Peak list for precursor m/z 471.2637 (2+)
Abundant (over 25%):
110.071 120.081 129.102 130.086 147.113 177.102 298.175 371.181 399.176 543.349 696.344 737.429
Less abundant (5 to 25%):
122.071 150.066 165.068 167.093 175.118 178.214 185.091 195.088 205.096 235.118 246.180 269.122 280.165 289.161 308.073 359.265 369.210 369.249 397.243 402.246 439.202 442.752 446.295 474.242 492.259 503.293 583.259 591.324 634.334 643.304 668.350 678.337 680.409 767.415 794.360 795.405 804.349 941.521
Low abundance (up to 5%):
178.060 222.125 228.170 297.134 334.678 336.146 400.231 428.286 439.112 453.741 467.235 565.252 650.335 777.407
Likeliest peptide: GFGHPSLVK, high, 99%
Formula: C44H68N12O11
Calculated mass: 940.5131 Da
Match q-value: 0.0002
Precursor neutral mass: 940.513 Da
Ion assignments:
ion	m/z
y1	147.113
y2	246.180
y3	359.265
y4	446.295
y5	543.349
y6	680.409
y7	737.429
y8 2+	442.752
b2	205.096
b4	399.176
b6	583.259
b7	696.344
b8	795.405
y1-H2O	129.102
y1-NH3	130.086
y2-H2O	228.170
y4-H2O	428.286
b6-H2O	565.252
b7-H2O	678.337
b8-H2O	777.407
a2	177.102
a4	371.181
a7	668.350
a8	767.415
prec	941.521
int GH-CO	167.093
int PS	185.091
int GH	195.088
int HP	235.118
int PSL-H2O	280.165
int PSL	298.175
int PSLV	397.243
imm. H	110.071
imm. F	120.081

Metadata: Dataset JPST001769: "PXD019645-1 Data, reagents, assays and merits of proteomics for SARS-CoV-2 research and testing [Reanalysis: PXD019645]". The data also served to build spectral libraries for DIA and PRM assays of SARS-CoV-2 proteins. Peptides were produced with trypsin as the protease. Which instrument? Orbitrap Fusion Lumos.